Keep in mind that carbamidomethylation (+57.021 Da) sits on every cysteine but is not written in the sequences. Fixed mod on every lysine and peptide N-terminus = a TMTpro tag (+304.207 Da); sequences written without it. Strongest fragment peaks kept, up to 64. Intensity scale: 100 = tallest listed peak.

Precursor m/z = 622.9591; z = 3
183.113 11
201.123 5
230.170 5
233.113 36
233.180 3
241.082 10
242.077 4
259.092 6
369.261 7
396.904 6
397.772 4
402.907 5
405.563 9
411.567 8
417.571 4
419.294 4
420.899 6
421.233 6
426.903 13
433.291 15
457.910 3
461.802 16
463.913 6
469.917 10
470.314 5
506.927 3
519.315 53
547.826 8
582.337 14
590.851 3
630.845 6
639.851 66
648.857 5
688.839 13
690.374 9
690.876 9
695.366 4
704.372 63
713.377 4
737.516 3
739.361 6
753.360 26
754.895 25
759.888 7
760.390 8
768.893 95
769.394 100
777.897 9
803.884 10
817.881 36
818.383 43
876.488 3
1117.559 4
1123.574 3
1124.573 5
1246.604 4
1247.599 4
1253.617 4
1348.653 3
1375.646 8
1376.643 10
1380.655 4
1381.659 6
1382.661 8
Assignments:
m/z 233.113: y2 +VD
m/z 737.516: b1 +K
m/z 369.261: b1^2+
m/z 397.772: b2^2+ +G
m/z 433.291: b3^2+ +A
m/z 461.802: b4^2+ +G
m/z 519.315: b5^2+ +D
m/z 547.826: b6^2+ +G
m/z 688.839: b8^2+ +S[+79.9663]D
m/z 753.360: b9^2+ +E
m/z 817.881: b10^2+ +E
m/z 582.337: b7-H3PO4^2+
m/z 639.851: b8-H3PO4^2+
m/z 704.372: b9-H3PO4^2+
m/z 768.893: b10-H3PO4^2+
m/z 241.082: int EE-H2O
m/z 259.092: int EE
m/z 769.394: b10-H3PO4^2+ 13C
m/z 818.383: b10^2+ 13C
Assignment: KGAGDGS[+79.9663]DEEVD (99%)
PTMs: phosphorylation on S7 | Chemical formula: C61[13C]14H122N15[15N]4O33P | Monoisotopic mass: 1865.8541 Da | Precursor mass error: +0.7 ppm | Matched intensity: 68% | Bonds covered: 9 of 11 | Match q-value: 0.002 | Order not shown by the fragments: S7-D8, V11-D12

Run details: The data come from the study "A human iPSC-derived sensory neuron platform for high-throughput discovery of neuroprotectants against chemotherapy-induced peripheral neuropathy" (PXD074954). Sample source (organism): Homo sapiens. Sample details: run type: fraction series; extract: Fe-NTA phosphopeptide enrichment; fraction: 4. The protease used was trypsin. Note that the data were acquired on Orbitrap Ascend with HCD fragmentation.